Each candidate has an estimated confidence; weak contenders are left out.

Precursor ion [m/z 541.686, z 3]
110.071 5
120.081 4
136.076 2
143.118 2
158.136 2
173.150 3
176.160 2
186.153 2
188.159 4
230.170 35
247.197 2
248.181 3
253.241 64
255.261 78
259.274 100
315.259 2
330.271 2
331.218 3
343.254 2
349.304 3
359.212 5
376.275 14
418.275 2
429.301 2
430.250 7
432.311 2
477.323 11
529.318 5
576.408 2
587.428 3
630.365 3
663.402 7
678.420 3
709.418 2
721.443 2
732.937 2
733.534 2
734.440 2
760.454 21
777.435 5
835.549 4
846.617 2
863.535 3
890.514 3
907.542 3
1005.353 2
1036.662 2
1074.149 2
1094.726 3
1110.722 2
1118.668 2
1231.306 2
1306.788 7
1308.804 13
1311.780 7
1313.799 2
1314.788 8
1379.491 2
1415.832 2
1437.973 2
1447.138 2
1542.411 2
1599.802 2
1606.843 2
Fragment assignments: 376.275 y1, 733.534 y2, 846.617 y3, 1094.726 y5, 359.212 b1, 430.250 b2, 529.318 b3, 630.365 b4, 777.435 b5, 890.514 b6, 331.218 a1, 120.081 immonium F, 230.170 whole tag
Proposed sequence: [+229.1629]-EAVTFLK[+229.1629]K[+229.1629] (prob. 0.90)
Theoretical neutral mass: 1622.0376 Da
Share of listed intensity explained: 18%
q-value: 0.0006
Protein: Dihydrolipoyllysine-residue succinyltransferase component of 2-oxoglutarate dehydrogenase complex, mitochondrial (MGAL_10B054022, A0A8B6D685)
Position in protein: 446-453
Protein's organism: Mytilus galloprovincialis
Measured neutral mass: 1622.036 Da
Stretches of unproven order: none

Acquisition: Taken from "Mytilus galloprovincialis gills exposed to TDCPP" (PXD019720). The sample derives from Mytilus galloprovincialis. Cleaved with trypsin. These spectra were measured on LTQ Orbitrap Elite.